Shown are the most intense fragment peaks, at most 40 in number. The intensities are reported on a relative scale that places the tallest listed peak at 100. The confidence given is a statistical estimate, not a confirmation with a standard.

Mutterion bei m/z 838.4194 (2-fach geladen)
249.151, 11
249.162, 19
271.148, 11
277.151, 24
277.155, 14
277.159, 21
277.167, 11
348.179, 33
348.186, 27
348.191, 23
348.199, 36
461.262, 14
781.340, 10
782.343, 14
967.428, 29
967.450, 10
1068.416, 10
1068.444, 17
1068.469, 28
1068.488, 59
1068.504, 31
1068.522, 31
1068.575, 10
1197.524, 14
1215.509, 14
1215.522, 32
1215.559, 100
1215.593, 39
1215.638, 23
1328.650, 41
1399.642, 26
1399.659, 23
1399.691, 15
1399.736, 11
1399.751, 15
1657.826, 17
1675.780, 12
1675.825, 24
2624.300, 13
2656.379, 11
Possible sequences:
- IYAIFTNAEDDIYK (0.90)
Modifications: none | Monoisotopic mass: 1674.8141 Da | Precursor error: +6.0 ppm | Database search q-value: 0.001 | From protein: Vicilin-like seed storage protein At2g18540 isoform X1 (LOC107896407, A0A1U8IG12) | Position in protein: 149-162 | Protein's organism: Gossypium hirsutum
Assignments: [(249.162, "a2"), (277.155, "b2"), (348.191, "b3"), (782.343, "y6"), (967.428, "y8"), (1068.488, "y9"), (1197.524, "y10-H2O"), (1215.559, "y10"), (1328.650, "y11"), (1399.659, "y12"), (1675.825, "prec")]

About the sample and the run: Species: Gossypium hirsutum. Sample conditions: material: cottonseed meal protein isolate; treatment: gossypol removal (phosphoric acid in ethanol). enzyme=trypsin. Analysis was carried out on TripleTOF 6600.